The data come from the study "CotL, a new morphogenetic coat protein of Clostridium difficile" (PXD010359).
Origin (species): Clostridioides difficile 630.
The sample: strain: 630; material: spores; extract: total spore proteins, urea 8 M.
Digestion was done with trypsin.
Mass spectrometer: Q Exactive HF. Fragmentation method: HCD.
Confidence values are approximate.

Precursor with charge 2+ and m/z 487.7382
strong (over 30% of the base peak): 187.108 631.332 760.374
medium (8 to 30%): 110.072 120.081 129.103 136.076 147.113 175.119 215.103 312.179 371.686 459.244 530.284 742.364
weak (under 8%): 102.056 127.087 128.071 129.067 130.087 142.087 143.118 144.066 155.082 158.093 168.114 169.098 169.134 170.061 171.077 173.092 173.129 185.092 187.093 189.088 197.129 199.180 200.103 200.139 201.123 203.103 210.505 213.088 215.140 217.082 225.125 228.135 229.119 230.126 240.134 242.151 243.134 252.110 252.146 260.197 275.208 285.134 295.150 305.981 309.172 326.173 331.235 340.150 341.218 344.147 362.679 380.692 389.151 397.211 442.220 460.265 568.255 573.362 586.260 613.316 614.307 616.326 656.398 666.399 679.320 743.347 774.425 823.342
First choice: DVETAFHR (prob. 99%)
Precursor mass error: +0.1 ppm | Share of listed intensity explained: 66% | Bond coverage: 6 of 7 | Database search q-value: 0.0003 | Species: Clostridioides difficile | Precursor neutral mass: 973.462 Da | Residues the ladder does not order: D1-V2
Assignments: 102.056 = immonium E, 110.072 = immonium H, 120.081 = immonium F, 155.082 = int(TA-H2O), 158.093 = y1-NH3, 173.092 = int(TA), 175.119 = y1, 187.108 = a2, 201.123 = int(VE-CO), 215.103 = b2, 229.119 = int(VE), 285.134 = int(FH), 295.150 = y2-NH3, 312.179 = y2, 344.147 = b3, 371.686 = y6-H2O^2+, 380.692 = y6^2+, 442.220 = y3-NH3, 459.244 = y3, 530.284 = y4, 613.316 = y5-H2O, 614.307 = y5-NH3, 631.332 = y5, 742.364 = y6-H2O, 743.347 = y6-NH3, 760.374 = y6